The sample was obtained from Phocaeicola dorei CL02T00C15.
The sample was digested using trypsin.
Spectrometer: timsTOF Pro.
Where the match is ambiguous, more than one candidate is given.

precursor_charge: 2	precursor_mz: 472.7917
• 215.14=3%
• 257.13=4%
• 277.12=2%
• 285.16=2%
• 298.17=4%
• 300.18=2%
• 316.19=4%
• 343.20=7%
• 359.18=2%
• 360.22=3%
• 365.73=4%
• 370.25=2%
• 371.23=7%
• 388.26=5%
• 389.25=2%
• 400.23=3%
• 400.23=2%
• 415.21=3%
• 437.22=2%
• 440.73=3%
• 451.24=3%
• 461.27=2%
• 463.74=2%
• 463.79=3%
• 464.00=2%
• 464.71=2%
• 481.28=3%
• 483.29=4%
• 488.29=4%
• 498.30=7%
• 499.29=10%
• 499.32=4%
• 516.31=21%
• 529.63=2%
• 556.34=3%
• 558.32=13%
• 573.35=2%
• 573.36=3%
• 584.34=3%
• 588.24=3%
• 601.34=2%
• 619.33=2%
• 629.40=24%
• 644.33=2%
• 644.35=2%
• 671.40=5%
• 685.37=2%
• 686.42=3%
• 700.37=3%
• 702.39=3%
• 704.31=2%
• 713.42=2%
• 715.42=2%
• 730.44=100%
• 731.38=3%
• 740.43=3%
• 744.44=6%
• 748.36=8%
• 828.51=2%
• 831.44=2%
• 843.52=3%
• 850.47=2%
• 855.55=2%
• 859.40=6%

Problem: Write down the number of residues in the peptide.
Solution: Its length is 8 residues.

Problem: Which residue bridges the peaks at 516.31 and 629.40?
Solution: The gap comes to 113.09. The residue that fits is leucine or isoleucine (L/I), residue mass 113.08.

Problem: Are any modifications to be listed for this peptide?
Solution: No, none to report.

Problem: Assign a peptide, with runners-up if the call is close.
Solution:
1. TITIQQIK (0.99)

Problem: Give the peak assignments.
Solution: y3 at 388.26; y4 at 516.31; y5 at 629.40; y6 at 730.44; y6²⁺ at 365.73; y7 at 843.52; b2 at 215.14; b3 at 316.19; y3-H2O at 370.25; y3-NH3 at 371.23; y4-H2O at 498.30; y4-NH3 at 499.29; y6-NH3 at 713.42; b3-H2O at 298.17; prec-H2O²⁺ at 463.79; int QQ at 257.13; int TIQ at 343.20; int IQQI at 483.29

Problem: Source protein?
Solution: Glutaminase (glsA, A0A5C6LCR6), residues 4 to 11.

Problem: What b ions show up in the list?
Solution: b2 and b3.

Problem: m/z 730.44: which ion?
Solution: m/z 730.44 is assigned as y6, that is, the last 6 residues (TIQQIK), charge 1+.

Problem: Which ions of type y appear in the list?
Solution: y3, y4, y5, y6 and y7.